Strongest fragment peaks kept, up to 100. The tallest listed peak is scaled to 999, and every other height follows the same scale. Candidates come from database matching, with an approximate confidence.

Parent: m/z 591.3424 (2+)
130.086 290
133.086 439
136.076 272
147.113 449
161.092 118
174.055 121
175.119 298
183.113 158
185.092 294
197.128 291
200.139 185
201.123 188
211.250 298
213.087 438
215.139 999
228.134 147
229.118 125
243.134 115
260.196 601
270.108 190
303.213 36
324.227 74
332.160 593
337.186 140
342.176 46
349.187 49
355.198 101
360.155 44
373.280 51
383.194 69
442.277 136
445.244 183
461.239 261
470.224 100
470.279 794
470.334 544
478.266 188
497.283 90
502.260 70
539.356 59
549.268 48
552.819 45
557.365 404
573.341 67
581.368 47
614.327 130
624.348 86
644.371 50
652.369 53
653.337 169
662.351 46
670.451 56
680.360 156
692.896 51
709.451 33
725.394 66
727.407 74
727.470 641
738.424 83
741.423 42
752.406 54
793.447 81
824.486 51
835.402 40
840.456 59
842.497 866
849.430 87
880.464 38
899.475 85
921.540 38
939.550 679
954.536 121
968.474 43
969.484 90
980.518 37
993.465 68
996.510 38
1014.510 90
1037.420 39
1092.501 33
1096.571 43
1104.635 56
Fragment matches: [(130.086, "y1-NH3"), (147.113, "y1"), (183.113, "int. LS-H2O"), (185.092, "int. SP"), (201.123, "int. LS"), (213.087, "int. PD"), (215.139, "a2"), (243.134, "b2"), (260.196, "y2"), (270.108, "int. PDG"), (324.227, "int. PLL"), (355.198, "int. GLSP"), (373.280, "y3"), (383.194, "int. LPDG"), (470.224, "int. PDGLS"), (470.279, "y9^2+"), (470.334, "y4"), (539.356, "y5-H2O"), (557.365, "y5"), (670.451, "y6"), (727.470, "y7"), (824.486, "y8-H2O"), (842.497, "y8"), (921.540, "y9-H2O"), (939.550, "y9")]
ID: ELPDGLSPLLK (99%)
Modified residues: none
Calculated mass: 1180.6703 Da
Error: -0.1 ppm
Explained intensity: 56%
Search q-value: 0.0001
Protein: Cdc42 effector protein 2 (Cdc42ep2, Q8JZX9)
Residues whose order the peaks leave open: E1-L2

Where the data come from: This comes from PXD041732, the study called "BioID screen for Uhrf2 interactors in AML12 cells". The sample was obtained from Mus musculus. Cells lysed in BioID buffer; biotinylated proteins captured on streptavidin Dynabeads, washed, on-bead trypsin digestion overnight; peptides in 3% acetonitrile/0.1% formic acid analysed by LC-MS/MS on a Q Exactive HF. Conditions of this sample: strain: AML12; material: hepatocyte cell line cells; genotype: doxycycline-inducible Uhrf2-BioID; treatment: doxycycline + MG-132; dose: doxycycline 10 ug/ml, MG-132 5 uM; medium: DMEM, 10% FBS, 1% penicillin/streptomycin, 50 uM biotin; extract: streptavidin pull-down of biotinylated proteins. Digestion protease: trypsin. The instrument in this experiment was Q Exactive HF.